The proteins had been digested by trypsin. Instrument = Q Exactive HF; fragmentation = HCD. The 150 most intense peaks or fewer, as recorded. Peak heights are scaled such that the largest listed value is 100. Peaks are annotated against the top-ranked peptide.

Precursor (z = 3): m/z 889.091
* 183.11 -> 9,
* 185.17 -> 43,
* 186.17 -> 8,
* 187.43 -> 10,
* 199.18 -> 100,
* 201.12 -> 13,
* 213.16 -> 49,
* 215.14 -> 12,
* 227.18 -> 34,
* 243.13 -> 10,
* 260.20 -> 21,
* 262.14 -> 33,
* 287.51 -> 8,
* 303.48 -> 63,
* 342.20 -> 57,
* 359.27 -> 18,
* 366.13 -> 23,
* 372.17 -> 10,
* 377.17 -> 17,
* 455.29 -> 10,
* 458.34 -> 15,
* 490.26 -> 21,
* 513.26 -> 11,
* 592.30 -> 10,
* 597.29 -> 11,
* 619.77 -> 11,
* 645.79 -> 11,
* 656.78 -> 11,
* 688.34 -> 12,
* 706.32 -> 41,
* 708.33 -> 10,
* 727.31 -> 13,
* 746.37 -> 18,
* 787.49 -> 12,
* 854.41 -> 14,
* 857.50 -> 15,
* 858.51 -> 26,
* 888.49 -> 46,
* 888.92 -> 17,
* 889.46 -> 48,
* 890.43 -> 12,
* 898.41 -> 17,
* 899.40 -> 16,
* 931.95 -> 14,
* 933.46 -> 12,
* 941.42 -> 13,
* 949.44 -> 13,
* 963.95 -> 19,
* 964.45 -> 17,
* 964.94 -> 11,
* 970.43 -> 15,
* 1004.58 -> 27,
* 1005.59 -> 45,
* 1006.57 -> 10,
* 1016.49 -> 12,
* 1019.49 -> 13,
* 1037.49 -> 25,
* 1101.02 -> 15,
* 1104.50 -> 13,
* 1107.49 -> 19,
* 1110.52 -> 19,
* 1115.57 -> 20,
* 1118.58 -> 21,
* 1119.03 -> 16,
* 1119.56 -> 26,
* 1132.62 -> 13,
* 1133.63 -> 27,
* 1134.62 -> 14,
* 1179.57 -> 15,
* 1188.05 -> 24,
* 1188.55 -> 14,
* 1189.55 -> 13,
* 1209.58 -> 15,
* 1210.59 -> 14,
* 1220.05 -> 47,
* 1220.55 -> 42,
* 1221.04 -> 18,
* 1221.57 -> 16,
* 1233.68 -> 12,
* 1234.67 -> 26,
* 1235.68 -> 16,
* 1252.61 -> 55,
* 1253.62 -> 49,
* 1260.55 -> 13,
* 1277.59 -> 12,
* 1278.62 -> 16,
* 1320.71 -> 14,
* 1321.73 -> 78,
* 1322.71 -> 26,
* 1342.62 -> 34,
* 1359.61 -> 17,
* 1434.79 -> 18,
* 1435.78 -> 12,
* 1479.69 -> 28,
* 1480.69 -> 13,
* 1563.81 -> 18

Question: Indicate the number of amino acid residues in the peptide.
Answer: Length: 22 residues.

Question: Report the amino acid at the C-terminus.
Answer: Lysine, K.

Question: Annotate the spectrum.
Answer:
a2	199.18
b2	227.18
y2	262.14
int(SDY)	366.13
y3	377.17
y4	490.26
b5	592.30
y6	706.32
y16-CH4SO²⁺	931.95
y8	933.46
b8-H2O	941.42
y16²⁺	963.95
y16²⁺ M+1	964.45
y16²⁺ M+2	964.94
y9-CH4SO	1016.49
y17²⁺	1037.49
y18-NH3²⁺	1110.52
y18²⁺	1119.03
y10	1179.57
y20-CH4SO²⁺	1188.05
y20-CH4SO²⁺ M+1	1188.55
y20²⁺	1220.05
y20²⁺ M+1	1220.55
y11-CH4SO	1278.62
y11	1342.62
y12	1479.69
y12 M+1	1480.69

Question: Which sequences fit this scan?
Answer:
* ILSDYFGYNIHYVM(+15.99)NITDIDDK	99%
Looks chimeric with: LVELSTQFADNVVVLK/2 at m/z 888.00, with b2 213.16, y2 260.20, b3 342.20, y3 359.27, b4 455.29, y4 458.34